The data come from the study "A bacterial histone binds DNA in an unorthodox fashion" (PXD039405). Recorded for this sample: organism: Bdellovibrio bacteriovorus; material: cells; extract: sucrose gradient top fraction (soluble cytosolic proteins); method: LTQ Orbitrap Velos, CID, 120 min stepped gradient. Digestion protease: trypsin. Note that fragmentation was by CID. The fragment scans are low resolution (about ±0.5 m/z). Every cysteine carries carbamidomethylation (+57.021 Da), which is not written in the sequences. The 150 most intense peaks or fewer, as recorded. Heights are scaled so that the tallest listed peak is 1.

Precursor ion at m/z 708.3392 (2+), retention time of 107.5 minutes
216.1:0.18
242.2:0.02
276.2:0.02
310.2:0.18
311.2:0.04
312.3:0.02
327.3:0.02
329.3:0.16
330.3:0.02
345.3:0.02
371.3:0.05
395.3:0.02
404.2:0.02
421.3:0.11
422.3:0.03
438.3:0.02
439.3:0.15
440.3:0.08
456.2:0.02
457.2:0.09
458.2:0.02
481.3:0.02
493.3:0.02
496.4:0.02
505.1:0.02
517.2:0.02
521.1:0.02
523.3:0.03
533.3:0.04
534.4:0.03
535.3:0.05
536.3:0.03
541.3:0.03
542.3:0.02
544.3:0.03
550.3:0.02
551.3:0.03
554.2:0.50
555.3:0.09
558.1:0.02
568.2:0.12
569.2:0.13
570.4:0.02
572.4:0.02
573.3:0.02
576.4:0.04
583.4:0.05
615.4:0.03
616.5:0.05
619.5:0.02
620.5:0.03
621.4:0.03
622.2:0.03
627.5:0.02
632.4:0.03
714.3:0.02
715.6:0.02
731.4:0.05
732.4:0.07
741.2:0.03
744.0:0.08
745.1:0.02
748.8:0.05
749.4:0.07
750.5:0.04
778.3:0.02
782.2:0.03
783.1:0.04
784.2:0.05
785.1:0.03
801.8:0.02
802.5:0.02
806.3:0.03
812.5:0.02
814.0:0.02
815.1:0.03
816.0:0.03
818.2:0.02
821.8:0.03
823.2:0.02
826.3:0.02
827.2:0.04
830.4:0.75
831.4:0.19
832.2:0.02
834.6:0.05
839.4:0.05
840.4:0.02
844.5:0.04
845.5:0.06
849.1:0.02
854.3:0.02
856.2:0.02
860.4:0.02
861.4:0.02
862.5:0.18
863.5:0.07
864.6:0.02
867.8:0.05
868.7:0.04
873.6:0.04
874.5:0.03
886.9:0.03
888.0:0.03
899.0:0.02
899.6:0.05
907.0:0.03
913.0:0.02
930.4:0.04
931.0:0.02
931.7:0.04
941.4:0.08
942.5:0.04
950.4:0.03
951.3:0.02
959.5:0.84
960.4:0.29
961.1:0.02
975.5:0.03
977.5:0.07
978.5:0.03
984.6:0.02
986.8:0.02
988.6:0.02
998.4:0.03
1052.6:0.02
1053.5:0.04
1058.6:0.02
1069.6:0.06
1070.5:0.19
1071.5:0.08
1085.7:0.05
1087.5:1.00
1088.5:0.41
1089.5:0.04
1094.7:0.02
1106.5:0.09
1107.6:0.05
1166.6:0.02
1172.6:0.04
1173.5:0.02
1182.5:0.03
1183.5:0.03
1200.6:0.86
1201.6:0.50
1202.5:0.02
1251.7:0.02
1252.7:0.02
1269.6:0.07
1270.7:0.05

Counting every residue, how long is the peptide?
The peptide has 11 residues.

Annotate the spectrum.
y8: 1087.5
y9: 1200.6
y7: 959.5
y6: 830.4
y9 isotope: 1201.6
y4: 554.2
y8 isotope: 1088.5
y8-NH3: 1070.5
y6 isotope: 831.4
b2: 216.1
y2: 310.2
b7: 862.5
b3: 329.3
y3 or b4-H2O: 439.3
b5-NH3: 569.2
b5-H2O: 568.2
y3-H2O: 421.3
b9: 1106.5
b4: 457.2
y4 isotope: 555.3
y7-H2O: 941.4
y8-NH3 isotope: 1071.5
b10: 1269.6
b8: 977.5
b6: 749.4
b7 isotope: 863.5
b6-NH3: 732.4
y8-H2O: 1069.6
b7-NH3: 845.5
b6-H2O: 731.4
b9 isotope: 1107.6
b10 isotope: 1270.7
b6 isotope: 750.5
b7-H2O: 844.5
b8 isotope: 978.5
b5-NH3 isotope: 570.4
b4 isotope: 458.2

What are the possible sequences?
SQIQEYLDEYK
Chance of being right: 99%